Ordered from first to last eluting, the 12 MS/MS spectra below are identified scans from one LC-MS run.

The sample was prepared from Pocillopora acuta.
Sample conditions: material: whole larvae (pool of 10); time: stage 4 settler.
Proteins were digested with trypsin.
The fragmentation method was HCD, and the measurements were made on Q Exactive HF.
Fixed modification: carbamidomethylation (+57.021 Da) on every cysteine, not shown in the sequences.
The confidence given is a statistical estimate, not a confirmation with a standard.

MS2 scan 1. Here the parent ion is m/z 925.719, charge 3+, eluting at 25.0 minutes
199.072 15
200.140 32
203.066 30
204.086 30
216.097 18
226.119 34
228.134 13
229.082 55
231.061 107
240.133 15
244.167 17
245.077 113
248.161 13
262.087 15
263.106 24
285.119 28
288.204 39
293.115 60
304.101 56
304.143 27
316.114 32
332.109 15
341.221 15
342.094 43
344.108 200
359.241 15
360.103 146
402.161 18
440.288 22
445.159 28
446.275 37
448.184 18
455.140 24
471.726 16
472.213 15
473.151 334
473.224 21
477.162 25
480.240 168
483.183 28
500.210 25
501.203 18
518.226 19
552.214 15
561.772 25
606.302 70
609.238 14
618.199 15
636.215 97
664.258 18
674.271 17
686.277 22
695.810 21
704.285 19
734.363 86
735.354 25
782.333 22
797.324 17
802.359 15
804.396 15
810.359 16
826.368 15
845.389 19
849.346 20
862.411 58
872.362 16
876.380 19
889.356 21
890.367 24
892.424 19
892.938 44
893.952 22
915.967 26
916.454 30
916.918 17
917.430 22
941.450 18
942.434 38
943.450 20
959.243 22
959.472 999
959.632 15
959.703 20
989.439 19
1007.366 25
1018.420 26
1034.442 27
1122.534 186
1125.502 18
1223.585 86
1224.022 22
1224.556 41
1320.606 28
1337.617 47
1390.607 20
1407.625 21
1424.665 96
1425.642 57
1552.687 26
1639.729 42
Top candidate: [+42.0106]-ADDEYEGQGESGASNTYPQQCSALR 0.99
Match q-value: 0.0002
Order not fixed by the main ion series: A1-D2, E6-G9, S11-A13, L24-R25
Peaks accounted for:
m/z 288.204: y2
m/z 359.241: y3
m/z 446.275: y4
m/z 606.302: y5
m/z 734.363: y6
m/z 862.411: y7
m/z 959.472: y8
m/z 480.240: y8^2+
m/z 1122.534: y9
m/z 561.772: y9^2+
m/z 1223.585: y10
m/z 1337.617: y11
m/z 1424.665: y12
m/z 1639.729: y15
m/z 229.082: b2
m/z 344.108: b3
m/z 473.151: b4
m/z 636.215: b5
m/z 1007.366: b9
m/z 845.389: y7-NH3
m/z 941.450: y8-H2O
m/z 942.434: y8-NH3
m/z 471.726: y8-NH3^2+
m/z 1320.606: y11-NH3
m/z 1407.625: y12-NH3
m/z 876.380: y16-NH3^2+
m/z 455.140: b4-H2O
m/z 618.199: b5-H2O
m/z 316.114: a3
m/z 445.159: a4
m/z 203.066: int. DD-CO
m/z 216.097: int. NT
m/z 226.119: int. PQ
m/z 231.061: int. DD
m/z 245.077: int. DE
m/z 293.115: int. EY
m/z 342.094: int. DDE-H2O
m/z 360.103: int. DDE
m/z 402.161: int. QGES

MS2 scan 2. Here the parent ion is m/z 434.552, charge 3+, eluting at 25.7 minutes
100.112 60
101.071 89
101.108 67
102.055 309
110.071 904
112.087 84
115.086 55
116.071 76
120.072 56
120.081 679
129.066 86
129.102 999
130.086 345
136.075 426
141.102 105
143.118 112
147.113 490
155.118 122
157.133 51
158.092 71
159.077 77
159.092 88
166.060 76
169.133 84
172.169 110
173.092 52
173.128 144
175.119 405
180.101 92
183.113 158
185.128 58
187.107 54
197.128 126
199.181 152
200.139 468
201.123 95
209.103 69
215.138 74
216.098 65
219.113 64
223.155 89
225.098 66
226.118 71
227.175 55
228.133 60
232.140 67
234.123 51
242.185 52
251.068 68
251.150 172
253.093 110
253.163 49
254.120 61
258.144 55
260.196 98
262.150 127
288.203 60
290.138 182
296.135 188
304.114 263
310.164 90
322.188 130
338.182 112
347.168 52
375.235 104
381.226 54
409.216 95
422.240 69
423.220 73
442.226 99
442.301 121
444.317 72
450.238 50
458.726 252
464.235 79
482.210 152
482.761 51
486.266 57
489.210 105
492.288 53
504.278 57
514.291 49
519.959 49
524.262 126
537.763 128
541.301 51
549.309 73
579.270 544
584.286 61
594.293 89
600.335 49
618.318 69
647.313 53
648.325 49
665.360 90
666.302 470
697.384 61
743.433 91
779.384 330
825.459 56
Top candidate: NLSAHLSPCFR 0.99
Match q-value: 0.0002
Order not fixed by the main ion series: S3-A4
Peaks accounted for:
m/z 175.119: y1
m/z 322.188: y2
m/z 482.210: y3
m/z 579.270: y4
m/z 290.138: y4^2+
m/z 666.302: y5
m/z 779.384: y6
m/z 458.726: y7^2+
m/z 537.763: y9^2+
m/z 594.293: y10^2+
m/z 228.133: b2
m/z 158.092: y1-NH3
m/z 310.164: b6-NH3^2+
m/z 200.139: a2
m/z 296.135: int. SAH
m/z 338.182: int. HLS
m/z 409.216: int. LSAH
m/z 110.071: immonium H
m/z 112.087: immonium R-NH3
m/z 120.081: immonium F

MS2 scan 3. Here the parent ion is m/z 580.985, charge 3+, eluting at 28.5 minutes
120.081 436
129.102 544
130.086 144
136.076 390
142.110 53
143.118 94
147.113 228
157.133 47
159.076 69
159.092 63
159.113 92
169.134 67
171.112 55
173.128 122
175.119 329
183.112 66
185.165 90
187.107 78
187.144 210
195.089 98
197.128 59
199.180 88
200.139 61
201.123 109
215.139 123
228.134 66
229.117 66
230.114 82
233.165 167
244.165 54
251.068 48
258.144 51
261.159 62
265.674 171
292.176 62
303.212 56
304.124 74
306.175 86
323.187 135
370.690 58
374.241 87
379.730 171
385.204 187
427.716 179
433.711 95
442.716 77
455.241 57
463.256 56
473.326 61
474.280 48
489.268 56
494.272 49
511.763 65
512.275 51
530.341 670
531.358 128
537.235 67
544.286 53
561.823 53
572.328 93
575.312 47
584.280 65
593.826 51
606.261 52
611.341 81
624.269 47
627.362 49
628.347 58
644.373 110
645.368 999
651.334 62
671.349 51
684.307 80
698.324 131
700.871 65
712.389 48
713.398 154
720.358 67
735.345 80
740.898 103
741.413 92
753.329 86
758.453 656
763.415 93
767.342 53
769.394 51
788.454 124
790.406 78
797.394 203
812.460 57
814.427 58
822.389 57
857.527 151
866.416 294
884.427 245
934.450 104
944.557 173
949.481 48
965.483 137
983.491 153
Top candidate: LFGHENVSVLDGGLKR 0.99
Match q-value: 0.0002
Order not fixed by the main ion series: G13-L14
Peaks accounted for:
m/z 175.119: y1
m/z 303.212: y2
m/z 473.326: y4
m/z 530.341: y5
m/z 265.674: y5^2+
m/z 645.368: y6
m/z 323.187: y6^2+
m/z 758.453: y7
m/z 379.730: y7^2+
m/z 857.527: y8
m/z 944.557: y9
m/z 712.389: y13^2+
m/z 740.898: y14^2+
m/z 814.427: y15^2+
m/z 261.159: b2
m/z 455.241: b4
m/z 584.280: b5
m/z 698.324: b6
m/z 797.394: b7
m/z 884.427: b8
m/z 442.716: b8^2+
m/z 983.491: b9
m/z 200.139: y3-NH3^2+
m/z 627.362: y6-H2O
m/z 628.347: y6-NH3
m/z 866.416: b8-H2O
m/z 433.711: b8-H2O^2+
m/z 965.483: b9-H2O
m/z 233.165: a2
m/z 769.394: a7
m/z 575.312: p-NH3^3+
m/z 143.118: int. GL-CO
m/z 159.113: int. VS-CO
m/z 171.112: int. GL
m/z 187.107: int. VS
m/z 195.089: int. GH
m/z 201.123: int. LD-CO
m/z 228.134: int. GGL
m/z 229.117: int. LD
m/z 120.081: immonium F

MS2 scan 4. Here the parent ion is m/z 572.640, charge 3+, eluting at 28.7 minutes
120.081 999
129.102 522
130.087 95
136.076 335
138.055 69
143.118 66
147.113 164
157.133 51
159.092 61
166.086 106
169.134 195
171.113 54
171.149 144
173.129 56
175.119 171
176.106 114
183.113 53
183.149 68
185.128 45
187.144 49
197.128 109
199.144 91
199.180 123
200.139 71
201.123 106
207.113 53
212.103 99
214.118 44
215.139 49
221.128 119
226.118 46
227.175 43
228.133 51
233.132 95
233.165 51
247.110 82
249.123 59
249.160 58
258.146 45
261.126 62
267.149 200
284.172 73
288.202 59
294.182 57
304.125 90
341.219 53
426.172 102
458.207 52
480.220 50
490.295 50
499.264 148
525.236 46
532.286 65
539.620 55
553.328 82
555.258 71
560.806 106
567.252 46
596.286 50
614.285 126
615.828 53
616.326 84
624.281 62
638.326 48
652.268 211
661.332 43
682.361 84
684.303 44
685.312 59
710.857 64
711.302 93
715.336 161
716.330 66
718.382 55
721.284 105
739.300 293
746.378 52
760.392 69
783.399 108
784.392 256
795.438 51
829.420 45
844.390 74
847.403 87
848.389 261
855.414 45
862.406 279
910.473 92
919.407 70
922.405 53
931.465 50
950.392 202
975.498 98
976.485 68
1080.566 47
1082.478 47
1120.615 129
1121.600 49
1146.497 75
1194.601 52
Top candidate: VPVGDQPLDIEHQIR 0.90
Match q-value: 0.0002
Order not fixed by the main ion series: G4-Q6, P7-L8, H12-Q13
Peaks accounted for:
m/z 175.119: y1
m/z 288.202: y2
m/z 553.328: y4
m/z 682.361: y5
m/z 795.438: y6
m/z 910.473: y7
m/z 1120.615: y9
m/z 560.806: y9^2+
m/z 710.857: y12^2+
m/z 760.392: y13^2+
m/z 539.620: y14^3+
m/z 197.128: b2
m/z 615.828: y10-H2O^2+
m/z 616.326: y10-NH3^2+
m/z 169.134: a2

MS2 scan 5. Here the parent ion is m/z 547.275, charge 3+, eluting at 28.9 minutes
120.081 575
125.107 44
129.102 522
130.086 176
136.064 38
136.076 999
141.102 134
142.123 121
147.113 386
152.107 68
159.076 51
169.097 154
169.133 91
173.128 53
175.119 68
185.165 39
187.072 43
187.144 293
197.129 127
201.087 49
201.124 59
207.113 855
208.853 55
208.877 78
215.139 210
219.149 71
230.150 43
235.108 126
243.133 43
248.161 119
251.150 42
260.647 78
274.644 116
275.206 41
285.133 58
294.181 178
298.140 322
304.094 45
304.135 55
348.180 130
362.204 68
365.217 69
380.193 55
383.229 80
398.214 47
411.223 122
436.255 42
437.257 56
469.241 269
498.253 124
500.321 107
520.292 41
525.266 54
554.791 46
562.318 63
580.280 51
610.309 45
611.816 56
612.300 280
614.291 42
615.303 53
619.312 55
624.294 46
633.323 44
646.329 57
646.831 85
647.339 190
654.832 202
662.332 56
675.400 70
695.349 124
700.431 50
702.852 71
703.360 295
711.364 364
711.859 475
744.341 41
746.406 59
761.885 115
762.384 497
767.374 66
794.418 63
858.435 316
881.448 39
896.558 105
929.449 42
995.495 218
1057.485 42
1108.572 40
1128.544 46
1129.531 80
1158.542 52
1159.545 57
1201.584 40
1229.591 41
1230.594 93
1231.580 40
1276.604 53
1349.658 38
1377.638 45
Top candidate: AYPAEIHFVSYNTK 0.99
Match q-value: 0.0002
Order not fixed by the main ion series: A1-Y2
Peaks accounted for:
m/z 147.113: y1
m/z 248.161: y2
m/z 362.204: y3
m/z 525.266: y4
m/z 612.300: y5
m/z 711.364: y6
m/z 858.435: y7
m/z 995.495: y8
m/z 498.253: y8^2+
m/z 1108.572: y9
m/z 554.791: y9^2+
m/z 619.312: y10^2+
m/z 654.832: y11^2+
m/z 703.360: y12^2+
m/z 469.241: y12^3+
m/z 235.108: b2
m/z 929.449: b8
m/z 129.102: y1-H2O
m/z 130.086: y1-NH3
m/z 230.150: y2-H2O
m/z 298.140: y5-NH3^2+
m/z 610.309: y10-H2O^2+
m/z 646.329: y11-NH3^2+
m/z 207.113: a2
m/z 141.102: int. PA-CO
m/z 169.097: int. PA
m/z 201.087: int. AE
m/z 215.139: int. EI-CO
m/z 243.133: int. EI
m/z 251.150: int. IH
m/z 285.133: int. HF
m/z 380.193: int. EIH
m/z 411.223: int. PAEI
m/z 695.349: int. PAEIHF
m/z 120.081: immonium F
m/z 136.076: immonium Y
m/z 646.831: y11-NH3^2+ M+1

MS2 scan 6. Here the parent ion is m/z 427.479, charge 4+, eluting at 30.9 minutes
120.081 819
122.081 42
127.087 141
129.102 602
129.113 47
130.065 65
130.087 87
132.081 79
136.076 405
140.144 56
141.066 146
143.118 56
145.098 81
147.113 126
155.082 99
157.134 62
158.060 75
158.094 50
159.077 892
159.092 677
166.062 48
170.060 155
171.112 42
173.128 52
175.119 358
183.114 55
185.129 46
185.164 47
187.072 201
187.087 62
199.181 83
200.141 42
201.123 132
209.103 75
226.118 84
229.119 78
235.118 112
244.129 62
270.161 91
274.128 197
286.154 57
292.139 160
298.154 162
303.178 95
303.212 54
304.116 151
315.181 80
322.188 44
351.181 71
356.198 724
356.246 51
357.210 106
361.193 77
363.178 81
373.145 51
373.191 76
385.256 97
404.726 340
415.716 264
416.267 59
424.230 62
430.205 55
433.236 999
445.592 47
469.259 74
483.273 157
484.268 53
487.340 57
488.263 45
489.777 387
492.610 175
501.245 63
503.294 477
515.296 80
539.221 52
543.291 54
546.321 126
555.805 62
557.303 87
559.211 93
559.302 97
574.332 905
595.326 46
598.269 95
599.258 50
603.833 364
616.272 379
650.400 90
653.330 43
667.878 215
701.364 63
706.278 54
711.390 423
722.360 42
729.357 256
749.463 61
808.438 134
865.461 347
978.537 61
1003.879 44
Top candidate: DAWKDLIGPHASLQR 0.99
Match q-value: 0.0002
Order not fixed by the main ion series: D1-A2, S12-L13
Peaks accounted for:
m/z 175.119: y1
m/z 303.178: y2
m/z 503.294: y4
m/z 574.332: y5
m/z 711.390: y6
m/z 356.198: y6^2+
m/z 808.438: y7
m/z 404.726: y7^2+
m/z 865.461: y8
m/z 433.236: y8^2+
m/z 489.777: y9^2+
m/z 546.321: y10^2+
m/z 603.833: y11^2+
m/z 667.878: y12^2+
m/z 445.592: y12^3+
m/z 187.072: b2
m/z 501.245: b4
m/z 616.272: b5
m/z 729.357: b6
m/z 158.094: y1-NH3
m/z 286.154: y2-NH3
m/z 557.303: y5-NH3
m/z 424.230: y8-H2O^2+
m/z 159.077: a2
m/z 701.364: a6
m/z 127.087: int. GP-CO
m/z 143.118: int. IG-CO
m/z 155.082: int. GP
m/z 171.112: int. IG
m/z 173.128: int. SL-CO
m/z 183.114: int. SL-H2O
m/z 201.123: int. SL
m/z 209.103: int. HA
m/z 229.119: int. DL
m/z 235.118: int. PH
m/z 244.129: int. KD
m/z 292.139: int. GPH
m/z 315.181: int. WK
m/z 363.178: int. GPHA
m/z 543.291: int. WKDL
m/z 129.113: immonium R
m/z 159.092: immonium W

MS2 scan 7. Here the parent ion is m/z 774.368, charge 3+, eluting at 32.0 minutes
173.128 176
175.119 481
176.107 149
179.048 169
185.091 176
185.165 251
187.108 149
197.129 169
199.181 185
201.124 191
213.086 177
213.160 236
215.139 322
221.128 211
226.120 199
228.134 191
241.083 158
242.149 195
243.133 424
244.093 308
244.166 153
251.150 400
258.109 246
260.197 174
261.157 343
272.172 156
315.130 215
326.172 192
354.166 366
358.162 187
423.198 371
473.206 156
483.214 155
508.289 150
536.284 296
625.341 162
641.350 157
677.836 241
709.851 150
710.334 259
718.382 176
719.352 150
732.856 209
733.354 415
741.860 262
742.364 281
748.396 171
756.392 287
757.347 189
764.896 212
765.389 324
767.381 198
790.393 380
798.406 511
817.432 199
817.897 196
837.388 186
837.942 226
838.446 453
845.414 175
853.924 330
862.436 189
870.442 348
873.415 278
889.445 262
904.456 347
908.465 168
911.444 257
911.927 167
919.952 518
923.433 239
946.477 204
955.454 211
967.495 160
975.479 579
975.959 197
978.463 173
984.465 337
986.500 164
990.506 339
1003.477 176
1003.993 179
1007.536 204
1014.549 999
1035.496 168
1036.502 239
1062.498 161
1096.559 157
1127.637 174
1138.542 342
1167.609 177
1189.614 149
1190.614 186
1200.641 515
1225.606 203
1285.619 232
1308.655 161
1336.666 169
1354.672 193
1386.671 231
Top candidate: [-17.0265]-QELEDQLQEEEDKVNHLNK 0.99
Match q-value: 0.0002
Order not fixed by the main ion series: Q1-E2, E11-V14, N15-L17, N18-K19
Peaks accounted for:
m/z 261.157: y2
m/z 625.341: y5
m/z 1096.559: y9
m/z 1225.606: y10
m/z 1354.672: y11
m/z 677.836: y11^2+
m/z 741.860: y12^2+
m/z 798.406: y13^2+
m/z 862.436: y14^2+
m/z 919.952: y15^2+
m/z 984.465: y16^2+
m/z 241.083: b2
m/z 354.166: b3
m/z 483.214: b4
m/z 1336.666: y11-H2O
m/z 732.856: y12-H2O^2+
m/z 733.354: y12-NH3^2+
m/z 853.924: y14-NH3^2+
m/z 911.444: y15-NH3^2+
m/z 975.479: y16-H2O^2+
m/z 975.959: y16-NH3^2+
m/z 213.086: a2
m/z 326.172: a3
m/z 358.162: int. LED
m/z 742.364: y12^2+ M+1

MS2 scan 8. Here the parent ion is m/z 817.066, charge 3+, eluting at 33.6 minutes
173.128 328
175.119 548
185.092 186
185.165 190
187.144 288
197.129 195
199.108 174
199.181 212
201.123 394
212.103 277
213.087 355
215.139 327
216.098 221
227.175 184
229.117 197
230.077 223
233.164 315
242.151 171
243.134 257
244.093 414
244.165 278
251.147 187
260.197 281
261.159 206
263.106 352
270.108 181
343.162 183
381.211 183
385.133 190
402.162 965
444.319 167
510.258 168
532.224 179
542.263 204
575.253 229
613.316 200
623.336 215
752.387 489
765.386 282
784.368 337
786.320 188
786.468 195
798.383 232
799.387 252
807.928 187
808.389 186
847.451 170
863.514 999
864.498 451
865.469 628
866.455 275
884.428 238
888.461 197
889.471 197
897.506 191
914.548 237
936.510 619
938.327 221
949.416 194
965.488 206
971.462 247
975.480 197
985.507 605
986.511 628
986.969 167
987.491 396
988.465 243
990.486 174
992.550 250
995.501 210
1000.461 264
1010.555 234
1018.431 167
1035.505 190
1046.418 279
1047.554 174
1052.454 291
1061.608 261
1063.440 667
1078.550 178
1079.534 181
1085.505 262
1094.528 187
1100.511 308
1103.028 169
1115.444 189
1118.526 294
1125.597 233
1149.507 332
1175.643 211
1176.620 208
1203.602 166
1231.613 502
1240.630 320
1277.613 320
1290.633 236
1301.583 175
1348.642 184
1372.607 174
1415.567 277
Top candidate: KFEHEDYNPNNFQNDIALLK 0.90
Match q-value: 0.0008
Order not fixed by the main ion series: K1-H4, E5-Y7, P9-N10, N14-I16, L19-K20
Peaks accounted for:
m/z 260.197: y2
m/z 187.144: y3^2+
m/z 444.319: y4
m/z 786.468: y7
m/z 914.548: y8
m/z 1061.608: y9
m/z 1175.643: y10
m/z 542.263: b4
m/z 949.416: b7
m/z 1063.440: b8
m/z 532.224: b8^2+
m/z 897.506: y8-NH3
m/z 1046.418: b8-NH3

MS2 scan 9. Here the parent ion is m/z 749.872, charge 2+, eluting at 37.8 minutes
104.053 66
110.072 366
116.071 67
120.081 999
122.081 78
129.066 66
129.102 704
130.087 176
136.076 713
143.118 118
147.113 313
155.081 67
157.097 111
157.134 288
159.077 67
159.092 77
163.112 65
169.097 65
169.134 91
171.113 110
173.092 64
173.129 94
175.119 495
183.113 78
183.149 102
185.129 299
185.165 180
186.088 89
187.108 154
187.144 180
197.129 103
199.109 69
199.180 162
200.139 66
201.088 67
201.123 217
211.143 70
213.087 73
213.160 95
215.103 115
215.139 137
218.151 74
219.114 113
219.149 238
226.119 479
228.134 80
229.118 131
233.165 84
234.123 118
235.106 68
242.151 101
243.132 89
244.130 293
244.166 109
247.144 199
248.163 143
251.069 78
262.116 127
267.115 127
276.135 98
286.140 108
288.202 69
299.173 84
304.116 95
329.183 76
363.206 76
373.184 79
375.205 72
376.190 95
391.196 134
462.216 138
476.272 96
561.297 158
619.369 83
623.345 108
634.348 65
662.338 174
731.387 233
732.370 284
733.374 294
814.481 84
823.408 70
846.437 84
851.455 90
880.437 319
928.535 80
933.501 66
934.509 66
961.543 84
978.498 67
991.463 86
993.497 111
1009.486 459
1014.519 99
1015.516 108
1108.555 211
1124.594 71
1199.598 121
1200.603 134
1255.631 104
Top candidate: GSVFVEFATVDEAK 0.99
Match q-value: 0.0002
Order not fixed by the main ion series: G1-V3, D11-E12
Peaks accounted for:
m/z 147.113: y1
m/z 218.151: y2
m/z 462.216: y4
m/z 561.297: y5
m/z 662.338: y6
m/z 733.374: y7
m/z 880.437: y8
m/z 1009.486: y9
m/z 1108.555: y10
m/z 1255.631: y11
m/z 244.130: b3
m/z 391.196: b4
m/z 129.102: y1-H2O
m/z 130.087: y1-NH3
m/z 200.139: y2-H2O
m/z 201.123: y2-NH3
m/z 329.183: y3-H2O
m/z 991.463: y9-H2O
m/z 226.119: b3-H2O
m/z 373.184: b4-H2O
m/z 363.206: a4
m/z 376.190: int. FVE
m/z 120.081: immonium F

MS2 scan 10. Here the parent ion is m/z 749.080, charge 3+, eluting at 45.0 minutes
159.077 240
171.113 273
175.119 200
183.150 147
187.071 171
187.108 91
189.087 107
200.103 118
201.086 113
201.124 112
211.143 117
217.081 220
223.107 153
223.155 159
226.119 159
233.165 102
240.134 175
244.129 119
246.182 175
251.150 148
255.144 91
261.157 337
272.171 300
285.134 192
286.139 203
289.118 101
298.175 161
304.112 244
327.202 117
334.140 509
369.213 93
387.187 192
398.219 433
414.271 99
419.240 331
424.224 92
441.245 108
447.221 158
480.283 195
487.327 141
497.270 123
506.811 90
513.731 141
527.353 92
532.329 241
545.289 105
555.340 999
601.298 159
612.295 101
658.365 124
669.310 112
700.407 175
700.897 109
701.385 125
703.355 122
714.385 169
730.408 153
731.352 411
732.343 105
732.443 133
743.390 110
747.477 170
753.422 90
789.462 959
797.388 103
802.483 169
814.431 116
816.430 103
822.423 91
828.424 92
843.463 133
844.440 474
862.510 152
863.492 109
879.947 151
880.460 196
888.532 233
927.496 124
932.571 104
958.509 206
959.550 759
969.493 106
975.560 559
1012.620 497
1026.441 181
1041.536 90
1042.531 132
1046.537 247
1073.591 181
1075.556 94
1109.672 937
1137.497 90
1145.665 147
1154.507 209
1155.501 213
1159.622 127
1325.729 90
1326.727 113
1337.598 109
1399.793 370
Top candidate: KLCSQILDKLSDLEDLINK 0.90
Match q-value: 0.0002
Order not fixed by the main ion series: K1-L7, S11-D12, L13-E14, N18-K19
Peaks accounted for:
m/z 261.157: y2
m/z 487.327: y4
m/z 1046.537: y9
m/z 1159.622: y10
m/z 843.463: b7
m/z 958.509: b8
m/z 701.385: b12^2+
m/z 822.423: b14^2+
m/z 879.947: b15^2+
m/z 244.129: y2-NH3
m/z 927.496: b16-H2O^2+
m/z 1041.536: b18-NH3^2+
m/z 743.390: p-NH3^3+

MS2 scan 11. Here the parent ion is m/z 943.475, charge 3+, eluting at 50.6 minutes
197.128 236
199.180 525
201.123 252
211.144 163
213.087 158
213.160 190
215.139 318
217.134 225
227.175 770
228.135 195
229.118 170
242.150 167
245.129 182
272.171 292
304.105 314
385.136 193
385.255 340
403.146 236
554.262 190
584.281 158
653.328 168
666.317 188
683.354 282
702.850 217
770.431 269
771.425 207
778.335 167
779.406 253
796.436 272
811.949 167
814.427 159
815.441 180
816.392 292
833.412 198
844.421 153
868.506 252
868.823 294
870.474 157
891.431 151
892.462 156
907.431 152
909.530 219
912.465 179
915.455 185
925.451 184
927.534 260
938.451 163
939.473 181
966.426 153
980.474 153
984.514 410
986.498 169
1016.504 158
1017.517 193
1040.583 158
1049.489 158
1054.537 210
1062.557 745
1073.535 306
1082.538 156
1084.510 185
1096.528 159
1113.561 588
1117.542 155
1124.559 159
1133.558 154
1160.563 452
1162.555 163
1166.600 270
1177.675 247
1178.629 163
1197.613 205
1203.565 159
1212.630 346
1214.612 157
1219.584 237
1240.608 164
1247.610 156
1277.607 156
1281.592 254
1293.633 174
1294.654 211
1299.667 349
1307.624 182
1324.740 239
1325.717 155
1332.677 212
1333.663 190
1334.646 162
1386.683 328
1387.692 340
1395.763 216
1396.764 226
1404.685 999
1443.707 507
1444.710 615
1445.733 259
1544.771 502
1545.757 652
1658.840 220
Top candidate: INNNQVLIDGETLPFSGTVYVEFMK 0.99
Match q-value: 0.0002
Order not fixed by the main ion series: I1-N2, N3-Q5, D9-L13, E22-K25
Peaks accounted for:
m/z 554.262: y4
m/z 653.328: y5
m/z 816.392: y6
m/z 915.455: y7
m/z 1016.504: y8
m/z 1073.535: y9
m/z 1160.563: y10
m/z 1307.624: y11
m/z 1404.685: y12
m/z 702.850: y12^2+
m/z 228.135: b2
m/z 584.281: b5
m/z 683.354: b6
m/z 796.436: b7
m/z 909.530: b8
m/z 1386.683: y12-H2O
m/z 666.317: b6-NH3
m/z 779.406: b7-NH3
m/z 1293.633: b12-H2O
m/z 403.146: int. DGET
m/z 1387.692: y12-H2O M+1

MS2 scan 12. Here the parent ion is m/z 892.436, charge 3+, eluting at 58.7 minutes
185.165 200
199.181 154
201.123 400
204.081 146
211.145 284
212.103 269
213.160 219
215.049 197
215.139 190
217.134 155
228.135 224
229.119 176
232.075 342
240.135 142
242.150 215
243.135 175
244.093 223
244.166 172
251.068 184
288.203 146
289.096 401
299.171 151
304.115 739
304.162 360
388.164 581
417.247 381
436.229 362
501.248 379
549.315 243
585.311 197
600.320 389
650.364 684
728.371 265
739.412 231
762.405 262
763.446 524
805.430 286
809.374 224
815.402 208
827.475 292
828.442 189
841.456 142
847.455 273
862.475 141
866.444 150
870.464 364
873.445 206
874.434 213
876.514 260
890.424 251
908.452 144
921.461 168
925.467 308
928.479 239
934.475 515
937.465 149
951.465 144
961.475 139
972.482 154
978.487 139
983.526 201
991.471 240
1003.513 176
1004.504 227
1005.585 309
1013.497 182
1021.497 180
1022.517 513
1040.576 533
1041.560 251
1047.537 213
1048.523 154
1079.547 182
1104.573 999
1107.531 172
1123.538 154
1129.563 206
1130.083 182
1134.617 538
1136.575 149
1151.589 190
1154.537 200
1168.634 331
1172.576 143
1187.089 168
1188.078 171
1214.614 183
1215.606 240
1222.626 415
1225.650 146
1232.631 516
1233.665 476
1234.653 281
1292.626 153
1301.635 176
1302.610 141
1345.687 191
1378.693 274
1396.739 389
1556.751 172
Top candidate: ACADTITSDSEKYVEELLTLFNR 0.99
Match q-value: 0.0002
Order not fixed by the main ion series: T5-I6, T7-S8, D9-K12, F21-R23
Peaks accounted for:
m/z 436.229: y3
m/z 549.315: y4
m/z 650.364: y5
m/z 763.446: y6
m/z 876.514: y7
m/z 1005.585: y8
m/z 1134.617: y9
m/z 1233.665: y10
m/z 1396.739: y11
m/z 928.479: y15^2+
m/z 1022.517: y17^2+
m/z 1129.563: y19^2+
m/z 1187.089: y20^2+
m/z 1222.626: y21^2+
m/z 1302.610: y22^2+
m/z 232.075: b2
m/z 1013.497: y17-H2O^2+
m/z 204.081: a2
m/z 304.115: int. TSD